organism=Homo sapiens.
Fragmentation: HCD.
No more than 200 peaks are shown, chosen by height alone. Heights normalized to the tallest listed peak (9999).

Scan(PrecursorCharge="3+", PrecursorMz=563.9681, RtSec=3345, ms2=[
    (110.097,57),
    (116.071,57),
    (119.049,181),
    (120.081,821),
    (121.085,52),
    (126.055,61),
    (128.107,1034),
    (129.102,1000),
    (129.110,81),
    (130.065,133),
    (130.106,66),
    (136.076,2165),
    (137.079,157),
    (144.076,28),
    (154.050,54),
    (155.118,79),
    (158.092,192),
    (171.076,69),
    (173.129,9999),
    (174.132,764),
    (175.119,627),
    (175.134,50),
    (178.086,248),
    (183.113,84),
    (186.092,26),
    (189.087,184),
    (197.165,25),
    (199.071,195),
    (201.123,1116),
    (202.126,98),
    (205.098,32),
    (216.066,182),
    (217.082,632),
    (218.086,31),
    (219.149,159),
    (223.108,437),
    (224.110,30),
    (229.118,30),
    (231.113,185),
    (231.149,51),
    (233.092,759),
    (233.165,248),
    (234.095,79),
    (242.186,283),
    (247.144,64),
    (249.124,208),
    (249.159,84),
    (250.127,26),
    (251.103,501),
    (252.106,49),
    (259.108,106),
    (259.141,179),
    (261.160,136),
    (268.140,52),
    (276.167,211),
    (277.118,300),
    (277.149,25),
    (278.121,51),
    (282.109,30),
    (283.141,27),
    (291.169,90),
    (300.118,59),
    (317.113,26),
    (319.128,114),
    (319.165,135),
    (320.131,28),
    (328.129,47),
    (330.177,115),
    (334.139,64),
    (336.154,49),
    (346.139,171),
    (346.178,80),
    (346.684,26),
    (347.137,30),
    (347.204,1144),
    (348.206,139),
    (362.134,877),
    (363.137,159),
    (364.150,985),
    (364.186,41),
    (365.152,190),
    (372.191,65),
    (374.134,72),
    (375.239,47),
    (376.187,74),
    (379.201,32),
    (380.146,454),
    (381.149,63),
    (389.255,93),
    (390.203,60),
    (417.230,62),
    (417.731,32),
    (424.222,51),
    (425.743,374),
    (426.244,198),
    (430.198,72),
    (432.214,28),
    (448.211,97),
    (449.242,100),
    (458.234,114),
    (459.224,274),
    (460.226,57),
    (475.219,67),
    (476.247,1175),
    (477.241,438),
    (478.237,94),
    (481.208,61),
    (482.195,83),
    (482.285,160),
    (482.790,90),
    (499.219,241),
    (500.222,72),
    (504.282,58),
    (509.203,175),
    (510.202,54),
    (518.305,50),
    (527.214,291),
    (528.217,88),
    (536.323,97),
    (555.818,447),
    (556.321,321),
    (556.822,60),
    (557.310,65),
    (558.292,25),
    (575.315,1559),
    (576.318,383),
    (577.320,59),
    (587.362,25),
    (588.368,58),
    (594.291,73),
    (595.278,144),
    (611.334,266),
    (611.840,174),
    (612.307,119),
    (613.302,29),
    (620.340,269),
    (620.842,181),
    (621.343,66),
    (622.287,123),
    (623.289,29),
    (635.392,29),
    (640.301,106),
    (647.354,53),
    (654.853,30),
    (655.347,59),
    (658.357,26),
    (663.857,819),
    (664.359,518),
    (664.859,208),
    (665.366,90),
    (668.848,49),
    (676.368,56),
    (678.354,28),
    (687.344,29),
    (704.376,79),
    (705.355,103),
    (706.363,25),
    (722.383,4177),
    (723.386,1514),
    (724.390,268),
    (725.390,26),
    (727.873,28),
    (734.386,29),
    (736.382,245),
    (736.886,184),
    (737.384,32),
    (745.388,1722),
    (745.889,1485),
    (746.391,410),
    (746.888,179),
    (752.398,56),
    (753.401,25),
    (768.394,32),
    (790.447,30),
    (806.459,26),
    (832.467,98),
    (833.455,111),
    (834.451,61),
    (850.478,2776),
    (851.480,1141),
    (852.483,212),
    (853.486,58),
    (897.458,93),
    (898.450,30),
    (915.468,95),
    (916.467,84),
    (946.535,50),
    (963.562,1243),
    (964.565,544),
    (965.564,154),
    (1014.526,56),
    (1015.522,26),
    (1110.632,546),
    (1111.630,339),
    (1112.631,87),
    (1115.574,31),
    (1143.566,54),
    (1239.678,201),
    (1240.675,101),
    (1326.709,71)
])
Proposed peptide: SIYSEFLKRFVEAT (highly likely) or SIYSEFLKFRVEAT (less likely)
These differ by one swap of neighbours.
Formula: C79H120N18O23
Precursor mass error: +3.0 ppm
From protein: 2-aminomuconic semialdehyde dehydrogenase (ALDH8A1, Q9H2A2)
Location: 298-311
Observed mass: 1688.882 Da
Order taken from the database: S1-I2, R9-T14
Identified fragments, assuming the first:
imm F 120.081
imm F 13C 121.085
imm Y 136.076
imm Y 13C 137.079
a2 173.129
a2 13C 174.132
a2 13C2 175.134
b2-H2O 183.113
int SE-CO 189.087
int SE-H2O 199.071
b2 201.123
b2 13C 202.126
int SE 217.082
int SE 13C 218.086
int FV-CO 219.149
int YS-CO 223.108
int YS-CO 13C 224.110
int VE 229.118
int YS-H2O 233.092
int FL-CO 233.165
int YS-H2O 13C 234.095
int LK 242.186
int FV 247.144
int EF-CO 249.124
int EF-CO 13C 250.127
int YS 251.103
int YS 13C 252.106
int EF-H2O 259.108
int FL 261.160
int EF 277.118
int EF 13C 278.121
int SEF-H2O 346.139
b3-H2O 346.178
int YSE-H2O 362.134
int YSE-H2O 13C 363.137
int SEF 364.150
b3 364.186
int SEF 13C 365.152
int EFL-H2O 372.191
int FVE 376.187
int YSE 380.146
int YSE 13C 381.149
int FLK 389.255
int EFL 390.203
y7-NH3^2 417.230
y7-NH3^2 13C 417.731
y7^2 425.743
y7^2 13C 426.244
b8-NH3^2 476.247
y8^2 482.285
y8^2 13C 482.790
int YSEF 527.214
int YSEF 13C 528.217
y9^2 555.818
y9^2 13C 556.321
y9^2 13C2 556.822
parent-NH3^3 558.292
y10-H2O^2 611.334
y10-H2O^2 13C 611.840
y10^2 620.340
y10^2 13C 620.842
y10^2 13C2 621.343
y11-H2O^2 654.853
y11-NH3^2 655.347
y11^2 663.857
y11^2 13C 664.359
y11^2 13C2 664.859
y11^2 13C3 665.366
y6-H2O 704.376
y6-NH3 705.355
y6-NH3 13C 706.363
y6 722.383
y6 13C 723.386
y6 13C2 724.390
y6 13C3 725.390
y12-H2O^2 736.382
y12-H2O^2 13C 736.886
y12-H2O^2 13C2 737.384
y12^2 745.388
y12^2 13C 745.889
y12^2 13C2 746.391
y12^2 13C3 746.888
y7-H2O 832.467
y7-NH3 833.455
y7-NH3 13C 834.451
y7 850.478
y7 13C 851.480
y7 13C2 852.483
y7 13C3 853.486
y8-NH3 946.535
y8 963.562
y8 13C 964.565
y8 13C2 965.564
y9 1110.632
y9 13C 1111.630
y9 13C2 1112.631
y10 1239.678
y10 13C 1240.675
y11 1326.709